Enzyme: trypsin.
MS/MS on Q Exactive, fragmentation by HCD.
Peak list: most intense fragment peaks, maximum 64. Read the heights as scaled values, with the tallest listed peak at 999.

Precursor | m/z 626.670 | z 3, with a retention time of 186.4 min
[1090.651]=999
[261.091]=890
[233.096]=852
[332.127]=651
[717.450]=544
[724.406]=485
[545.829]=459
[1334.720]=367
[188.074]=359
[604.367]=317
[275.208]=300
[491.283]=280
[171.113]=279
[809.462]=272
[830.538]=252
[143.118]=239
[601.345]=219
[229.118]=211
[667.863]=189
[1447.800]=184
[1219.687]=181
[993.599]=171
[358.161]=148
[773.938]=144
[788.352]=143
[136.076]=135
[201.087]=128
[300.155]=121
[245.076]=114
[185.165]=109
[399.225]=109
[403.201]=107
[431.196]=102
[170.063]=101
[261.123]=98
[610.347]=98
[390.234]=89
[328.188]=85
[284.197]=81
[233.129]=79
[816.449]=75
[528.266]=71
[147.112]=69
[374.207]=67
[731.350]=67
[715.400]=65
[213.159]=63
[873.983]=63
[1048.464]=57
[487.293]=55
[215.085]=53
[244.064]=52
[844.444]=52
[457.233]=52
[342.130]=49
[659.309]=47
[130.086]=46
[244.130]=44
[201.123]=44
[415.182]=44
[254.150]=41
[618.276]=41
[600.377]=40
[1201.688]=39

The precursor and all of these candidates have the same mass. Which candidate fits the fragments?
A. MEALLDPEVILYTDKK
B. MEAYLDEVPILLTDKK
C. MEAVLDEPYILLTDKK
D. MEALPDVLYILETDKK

C = MEAVLDEPYILLTDKK.

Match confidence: firm
Labelled peaks:
- y1, 147.112
- y2, 275.208
- y3, 390.234
- y4, 491.283
- y5, 604.367
- y6, 717.450
- y7, 830.538
- y8, 993.599
- y9, 1090.651
- y9^2, 545.829
- y10, 1219.687
- y10^2, 610.347
- y11, 1334.720
- y11^2, 667.863
- y12, 1447.800
- y12^2, 724.406
- y13^2, 773.938
- y14^2, 809.462
- y15^2, 873.983
- b2, 261.091
- b3, 332.127
- b4, 431.196
- b6, 659.309
- b7, 788.352
- b9, 1048.464
- y1-NH3, 130.086
- y10-H2O, 1201.688
- y10-H2O^2, 601.345
- y12-H2O^2, 715.400
- a2, 233.096
- a4, 403.201
- internal AV-CO, 143.118
- internal AV, 171.113
- internal VL-CO, 185.165
- internal EA, 201.087
- internal LD-CO, 201.123
- internal VL, 213.159
- internal LD, 229.118
- internal PY-CO, 233.129
- internal DK, 244.130
- internal DE, 245.076
- internal PY, 261.123
- internal AVL, 284.197
- internal EAV, 300.155
- internal VLD, 328.188
- internal DEP, 342.130
- internal LDE, 358.161
- internal PYI, 374.207
- internal AVLD, 399.225
- internal VLDE, 457.233
- internal PYIL, 487.293
- internal PYILL, 600.377
- immonium Y, 136.076